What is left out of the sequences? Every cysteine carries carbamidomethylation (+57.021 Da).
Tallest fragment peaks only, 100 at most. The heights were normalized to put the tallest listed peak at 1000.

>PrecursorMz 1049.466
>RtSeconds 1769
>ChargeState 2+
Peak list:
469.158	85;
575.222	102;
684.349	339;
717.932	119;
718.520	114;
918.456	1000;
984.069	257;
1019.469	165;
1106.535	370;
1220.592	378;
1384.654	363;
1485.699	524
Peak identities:
mz,ion
684.349,y6
918.456,y8
1106.535,y10
1220.592,y11
Call: GPDNTETYNSTPHGTGFFR
Probability correct: 0.60
Runners-up: -
Precursor neutral mass: 2096.917 Da

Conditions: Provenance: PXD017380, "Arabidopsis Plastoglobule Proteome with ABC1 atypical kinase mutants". The sample was sourced from Arabidopsis thaliana. Recorded for this sample: strain: Col-0; time: 2.5 weeks growth; medium: soil, 16 hour photoperiod. Protease: trypsin. Instrument for these spectra: Q Exactive.